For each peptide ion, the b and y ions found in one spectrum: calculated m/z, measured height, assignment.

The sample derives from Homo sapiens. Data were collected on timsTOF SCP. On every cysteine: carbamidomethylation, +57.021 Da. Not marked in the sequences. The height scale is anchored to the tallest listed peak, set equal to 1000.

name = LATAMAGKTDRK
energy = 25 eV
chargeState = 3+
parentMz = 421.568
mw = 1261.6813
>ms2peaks
peak 286.176 264 = b3
peak 453.745 588 = y8(2+)
peak 489.263 634 = y9(2+)
peak 519.289 356 = y4
peak 539.787 1000 = y10(2+)
peak 558.795 366 = b11(2+)
peak 575.306 991 = y11(2+)
peak 647.383 319 = y5
peak 704.405 380 = y6
peak 775.442 407 = y7
peak 906.483 421 = y8
peak 977.520 329 = y9

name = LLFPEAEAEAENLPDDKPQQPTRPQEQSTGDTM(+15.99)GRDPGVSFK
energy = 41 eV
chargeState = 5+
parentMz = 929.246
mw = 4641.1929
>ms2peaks
peak 374.244 542 = b3
peak 471.297 326 = b4
peak 555.274 232 = y10(2+)
peak 634.356 575 = y6
peak 671.376 762 = b6
peak 749.383 900 = y7
peak 962.505 293 = y9
peak 1105.019 1000 = y20(2+)
peak 1200.578 315 = b11

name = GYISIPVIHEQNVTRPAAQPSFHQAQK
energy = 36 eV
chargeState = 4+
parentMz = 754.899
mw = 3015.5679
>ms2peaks
peak 221.092 457 = b2
peak 275.171 467 = y2
peak 334.176 45 = b3
peak 346.208 462 = y3
peak 421.208 1000 = b4
peak 423.217 412 = y7(2+)
peak 471.743 769 = y8(2+)
peak 474.267 327 = y4
peak 534.292 884 = b5
peak 611.326 342 = y5
peak 758.394 392 = y6
peak 776.412 196 = b14(2+)
peak 783.910 613 = y14(2+)
peak 845.426 251 = y7
peak 854.462 266 = b15(2+)
peak 890.466 613 = y16(2+)
peak 942.479 377 = y8
peak 954.495 492 = y17(2+)
peak 1019.017 357 = y18(2+)
peak 1087.546 603 = y19(2+)
peak 1144.088 442 = y20(2+)
peak 1242.149 563 = y22(2+)
peak 1272.161 322 = b23(2+)
peak 1309.665 312 = y12

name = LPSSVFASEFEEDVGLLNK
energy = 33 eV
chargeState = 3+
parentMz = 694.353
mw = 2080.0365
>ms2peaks
peak 261.156 276 = y2
peak 374.240 512 = y3
peak 385.208 614 = b4
peak 484.277 488 = b5
peak 487.324 662 = y4
peak 544.345 504 = y5
peak 631.345 638 = b6
peak 702.382 622 = b7
peak 758.441 512 = y7
peak 789.414 897 = b8
peak 799.391 1000 = y14(2+)
peak 887.483 599 = y8
peak 918.457 575 = b9
peak 1016.526 102 = y9
peak 1065.525 788 = b10
peak 1163.594 716 = y10
peak 1194.568 315 = b11

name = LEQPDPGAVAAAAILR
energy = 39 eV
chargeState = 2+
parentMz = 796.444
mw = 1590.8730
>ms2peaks
peak 371.193 1000 = b3
peak 472.324 872 = y4
peak 543.361 560 = y5
peak 583.272 514 = b5
peak 614.398 954 = y6
peak 685.436 303 = y7
peak 737.346 202 = b7
peak 784.504 578 = y8
peak 855.541 404 = y9
peak 1009.615 440 = y11
peak 1124.642 697 = y12

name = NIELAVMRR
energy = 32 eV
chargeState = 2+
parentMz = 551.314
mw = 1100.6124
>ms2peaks
peak 228.134 206 = b2
peak 357.177 857 = b3
peak 462.261 302 = y3
peak 470.261 754 = b4
peak 541.298 707 = b5
peak 561.329 865 = y4
peak 632.366 437 = y5
peak 640.366 857 = b6
peak 745.450 619 = y6
peak 874.493 1000 = y7
peak 927.508 627 = b8

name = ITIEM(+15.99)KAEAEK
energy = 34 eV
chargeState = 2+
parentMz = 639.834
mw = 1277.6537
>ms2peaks
peak 547.272 1000 = y5
peak 675.367 812 = y6
peak 822.403 526 = y7
peak 932.476 316 = b8
peak 951.445 293 = y8
peak 1064.529 692 = y9
peak 1165.577 173 = y10

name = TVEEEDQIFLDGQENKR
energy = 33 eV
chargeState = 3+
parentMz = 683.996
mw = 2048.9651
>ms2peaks
peak 553.783 337 = y9(2+)
peak 731.379 364 = y6
peak 796.389 368 = y13(2+)
peak 846.406 245 = y7
peak 860.910 356 = y14(2+)
peak 925.432 1000 = y15(2+)
peak 944.421 594 = b8
peak 959.490 188 = y8
peak 1219.643 257 = y10

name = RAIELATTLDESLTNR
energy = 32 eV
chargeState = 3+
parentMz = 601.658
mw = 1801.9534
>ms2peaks
peak 341.230 1000 = b3
peak 390.210 415 = y3
peak 470.272 844 = b4
peak 503.294 985 = y4
peak 583.356 682 = b5
peak 654.393 467 = b6
peak 719.368 296 = y6
peak 755.441 511 = b7
peak 969.573 237 = b9

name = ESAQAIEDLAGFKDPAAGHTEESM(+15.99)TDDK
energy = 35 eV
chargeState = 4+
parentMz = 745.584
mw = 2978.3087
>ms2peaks
peak 416.178 750 = b4
peak 487.215 781 = b5
peak 600.299 742 = b6
peak 752.815 805 = y14(2+)
peak 970.367 305 = y8
peak 976.421 1000 = y18(2+)
peak 1028.490 703 = b10
peak 1265.495 445 = y11

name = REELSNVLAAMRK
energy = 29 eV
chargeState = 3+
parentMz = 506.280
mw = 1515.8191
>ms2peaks
peak 288.668 369 = y5(2+)
peak 303.214 204 = y2
peak 308.158 342 = b5(2+)
peak 345.210 145 = y6(2+)
peak 365.180 94 = b6(2+)
peak 414.714 367 = b7(2+)
peak 415.194 333 = b3
peak 434.254 69 = y3
peak 471.256 224 = b8(2+)
peak 505.292 552 = y4
peak 528.278 401 = b4
peak 576.329 1000 = y5
peak 615.310 187 = b5
peak 616.345 281 = y11(2+)
peak 689.413 648 = y6
peak 729.353 712 = b6
peak 788.481 135 = y7
peak 828.421 365 = b7
peak 902.524 350 = y8
peak 941.505 155 = b8
peak 1012.542 76 = b9

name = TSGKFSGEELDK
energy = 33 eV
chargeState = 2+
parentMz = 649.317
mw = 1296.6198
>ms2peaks
peak 375.224 639 = y3
peak 504.266 662 = y4
peak 521.272 577 = b5
peak 608.304 354 = b6
peak 690.330 1000 = y6
peak 777.362 846 = y7
peak 794.368 516 = b8
peak 924.431 485 = y8

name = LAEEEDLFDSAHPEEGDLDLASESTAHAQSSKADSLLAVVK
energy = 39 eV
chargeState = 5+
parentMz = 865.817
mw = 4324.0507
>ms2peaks
peak 314.171 720 = b3
peak 416.287 237 = y4
peak 443.214 1000 = b4
peak 522.327 43 = y10(2+)
peak 529.371 222 = y5
peak 572.256 338 = b5
peak 687.283 464 = b6
peak 777.436 536 = y15(2+)
peak 792.347 734 = b14(2+)
peak 800.367 362 = b7
peak 812.954 454 = y16(2+)
peak 844.514 454 = y8
peak 863.478 338 = y17(2+)
peak 906.994 290 = y18(2+)
peak 915.551 372 = y9
peak 942.892 386 = b17(2+)
peak 971.516 517 = y19(2+)
peak 1015.032 628 = y20(2+)
peak 1050.550 367 = y21(2+)
peak 1056.948 217 = b19(2+)
peak 1221.148 411 = y24(2+)

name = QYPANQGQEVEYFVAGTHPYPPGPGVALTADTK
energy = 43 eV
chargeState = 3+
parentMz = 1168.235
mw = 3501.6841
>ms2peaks
peak 292.129 372 = b2
peak 389.182 579 = b3
peak 434.225 950 = y4
peak 460.219 760 = b4
peak 574.262 521 = b5
peak 612.335 958 = y13(2+)
peak 702.321 934 = b6
peak 719.393 1000 = y7
peak 759.342 388 = b7
peak 810.923 868 = y16(2+)
peak 889.957 884 = y18(2+)
peak 972.536 99 = y10
peak 975.010 727 = y20(2+)
peak 1115.512 479 = b10